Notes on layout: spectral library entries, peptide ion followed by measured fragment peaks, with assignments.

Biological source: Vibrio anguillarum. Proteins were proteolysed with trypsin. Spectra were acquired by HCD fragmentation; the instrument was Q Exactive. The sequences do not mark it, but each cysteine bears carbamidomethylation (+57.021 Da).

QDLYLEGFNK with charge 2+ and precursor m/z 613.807
    86.097|100.0 = imm. L/I
    87.056|3.2 = imm. N
    101.071|6.8 = a1
    104.053|3.2
    110.072|2.1
    115.087|23.6
    120.081|4.5 = imm. F
    129.102|10.6 = y1-H2O
    130.086|7.2 = y1-NH3
    136.076|19.8 = imm. Y
    141.066|2.4
    143.082|21.3
    147.113|11.7 = y1
    157.134|6.2
    170.092|4.8
    181.097|3.4
    183.076|1.5
    183.113|5.4
    185.128|4.3
    200.103|9.5
    200.139|4.5
    211.108|3.3
    211.144|5.2
    212.103|3.3
    218.096|2.6
    220.091|1.8
    226.082|2.2 = b2-H2O
    226.118|1.5
    228.134|18.7
    228.170|1.7
    244.093|2.2 = b2
    246.091|3.2
    246.181|8.8
    248.086|2.0
    249.160|4.6
    256.165|4.9
    261.156|2.3 = y2
    266.150|2.2
    277.155|4.1
    295.111|2.0
    299.171|4.8
    313.187|4.7
    325.187|3.4
    353.182|2.0
    356.229|2.7
    357.213|3.5
    370.209|1.5
    374.240|3.0
    408.224|1.9 = y3
    409.154|2.4
    411.152|2.4
    445.277|9.4
    465.245|2.2 = y4
    476.252|1.5
    477.253|1.6
    558.361|4.3
    559.364|6.6
    594.287|1.5 = y5
    721.424|3.1
    722.427|6.9
    854.468|2.9
    855.469|4.1
    968.511|1.9
    969.512|3.9
Conf.: almost certain

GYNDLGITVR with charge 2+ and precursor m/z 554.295
    84.045|7.8
    84.081|12.9
    86.097|83.5 = imm. L/I
    87.056|23.2 = imm. N
    88.040|8.8 = imm. D
    91.984|7.1
    101.072|3.5
    102.056|5.1
    104.053|29.2
    110.072|28.4
    115.087|19.6
    120.081|22.3
    129.102|30.4
    130.086|8.5
    136.076|71.7 = imm. Y
    143.082|7.1
    143.118|8.8 = int LG-CO
    147.113|16.4
    157.097|6.1
    157.133|8.2
    158.093|5.2 = y1-NH3
    166.061|8.4
    171.113|6.4 = int LG
    173.129|6.3 = int TV-CO
    175.119|39.3 = y1
    183.113|4.8 = int TV-H2O
    185.056|5.9
    193.097|100.0 = a2
    200.103|6.9
    200.139|5.9
    201.123|8.4 = int TV
    202.082|7.5 = int ND-CO
    204.135|3.7
    213.087|3.5
    221.092|17.4 = b2
    228.135|4.4
    230.077|13.5 = int ND
    231.061|7.2
    233.165|8.6
    235.119|17.3
    243.134|3.6
    261.160|12.8
    274.188|3.5 = y2
    286.140|3.6 = int DLG
    294.181|15.3
    343.161|4.8 = int NDL
    358.210|3.4 = y3-NH3
    374.703|7.2
    375.235|15.2 = y3
    433.703|10.1
    438.695|4.0
    482.230|5.4
    482.732|5.5
    488.320|4.8 = y4
    518.224|5.2
    536.320|7.7
    545.341|40.1 = y5
    651.346|4.1
    658.425|18.7 = y6
    729.341|6.6
    748.398|9.9
    773.450|8.4 = y7
    870.469|3.5 = y8-NH3
    887.495|7.3 = y8
Conf.: almost certain

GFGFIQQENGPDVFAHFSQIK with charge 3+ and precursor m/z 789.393
    169.134|4.7
    171.113|3.4
    172.072|2.3 = int NG
    175.119|11.6
    177.102|100.0 = a2
    185.165|6.2
    187.108|4.5
    197.129|7.3
    199.181|15.2
    201.124|3.7
    205.097|51.7 = b2
    209.104|5.6 = int AH
    212.103|5.5
    213.087|9.8 = int PD
    213.160|5.6
    216.098|6.1 = int SQ
    217.134|5.2
    225.124|4.4
    227.176|9.0
    230.114|4.2 = int QE-CO
    233.165|12.2
    239.114|9.9
    240.098|21.2 = int QE-H2O
    241.082|6.3
    242.150|15.2 = int IQ
    244.093|5.3 = int EN
    245.165|4.7
    257.125|6.7 = int QQ
    258.109|5.2 = int QE
    260.197|13.0 = y2
    262.119|55.6 = b3
    270.109|9.6 = int GPD
    273.160|8.4
    274.118|6.5
    277.118|4.3
    279.149|9.4
    285.135|3.6 = int HF
    289.162|6.4
    307.144|9.8
    312.156|3.6 = int PDV
    330.182|5.8
    352.198|3.9
    356.173|4.0 = int FAH
    360.156|6.2
    363.182|5.4
    364.166|5.7
    370.209|4.0 = int IQQ
    373.150|5.9
    375.203|5.1
    381.193|34.1 = a4
    386.168|3.8 = int QQE
    409.187|14.1 = b4
    420.228|4.0
    421.173|5.9
    475.289|16.2 = y4
    477.249|3.9
    494.277|6.1
    540.206|5.2
    622.358|13.1 = y5
    675.359|4.9
    759.415|11.3 = y6
    830.454|9.4 = y7
    977.522|9.2 = y8
    1076.585|3.7 = y9
Conf.: almost certain

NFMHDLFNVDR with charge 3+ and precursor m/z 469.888
    102.092|5.7
    103.055|4.4
    104.053|3.5 = imm. M
    110.072|19.8 = imm. H
    112.087|2.0 = imm. R-NH3
    115.087|2.3
    116.071|2.5
    120.081|100.0 = imm. F
    129.102|7.6
    130.065|6.7
    130.086|2.4
    136.076|3.6
    141.102|2.0
    143.082|1.8
    147.113|2.5
    158.055|1.6
    158.093|3.9 = y1-NH3
    166.061|2.7
    169.097|2.5
    175.087|5.0
    175.119|35.7 = y1
    186.124|4.6
    199.180|1.9
    200.103|1.8
    201.123|1.9
    203.118|2.1
    217.097|5.0
    233.165|1.7
    234.124|12.7 = a2
    235.106|4.8
    241.112|1.7 = int MH-CO
    252.081|2.3
    253.093|11.9 = int HD
    262.119|4.6 = b2
    269.107|8.0 = int MH
    273.119|3.8 = y2-NH3
    290.146|12.1 = y2
    306.100|3.8
    348.168|1.9
    348.644|2.0
    359.106|2.0
    366.177|2.7 = int HDL
    384.134|5.4 = int MHD
    389.214|11.9 = y3
    395.176|2.4
    395.678|2.5
    486.231|11.3 = y4-NH3
    496.166|1.7
    499.741|2.3 = y8-NH3²⁺
    503.258|23.7 = y4
    508.252|5.5 = y8²⁺
    514.227|2.8
    569.181|2.2
    586.209|4.2
    611.192|7.4
    628.218|2.2 = b5-NH3
    633.301|3.3 = y5-NH3
    645.245|4.8 = b5
    650.326|6.3 = y5
    699.294|3.0
    724.276|3.0
    758.330|1.6 = b6
    763.411|3.4 = y6
    878.437|4.7 = y7
Conf.: almost certain

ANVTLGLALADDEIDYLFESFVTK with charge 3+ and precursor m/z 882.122
    185.128|25.8 = int LA
    186.087|93.0 = b2
    197.128|15.1 = int TL-H2O
    201.124|26.4 = int VT
    207.113|12.6 = int SF-CO
    214.119|11.6 = int NV
    215.139|16.7 = int TL
    230.113|19.9
    230.150|15.4 = y2-H2O
    231.061|14.5 = int DD
    233.165|13.9 = int LF-CO
    235.108|15.1 = int SF
    242.150|33.3 = int GLA
    245.077|23.4 = int DE
    248.161|93.2 = y2
    249.160|22.9 = int YL-CO
    251.102|26.6 = int DY-CO
    254.150|13.0
    261.160|13.2 = int LF
    277.118|28.2 = int FE
    277.154|12.3 = int YL
    279.098|22.8 = int DY
    285.156|26.2 = b3
    297.156|17.4
    300.155|10.5 = int LAD
    302.098|18.6 = int ADD
    334.177|10.0 = int SFV
    340.150|10.4 = int DEI-H2O
    346.140|34.1 = int FES-H2O
    347.229|39.1 = y3
    351.166|16.7
    355.234|15.2 = int LGLA
    358.161|14.1 = int DEI
    360.104|26.6 = int DDE
    364.150|32.8 = int FES
    368.193|34.5 = b4-H2O
    369.177|15.0 = b4-NH3
    386.203|22.8 = b4
    392.182|15.9 = int IDY
    415.182|11.5 = int LADD
    431.141|20.0 = int ADDE
    436.254|14.1
    438.271|14.6
    463.217|11.6 = int ESFV
    473.188|14.0 = int DDEI
    481.277|24.0 = b5-H2O
    493.208|10.0
    494.298|46.5 = y4
    499.287|13.1 = b5
    544.224|13.9
    556.311|11.2 = b6
    581.330|67.4 = y5
    651.382|16.3 = b7-H2O
    652.369|16.9 = b7-NH3
    669.394|21.6 = b7
    710.373|46.8 = y6
    722.417|12.4 = b8-H2O
    723.406|16.8 = b8-NH3
    740.430|24.7 = b8
    853.514|10.0 = b9
    857.441|100.0 = y7
    970.526|31.7 = y8
    1133.589|19.4 = y9
    1248.615|30.7 = y10
Conf.: almost certain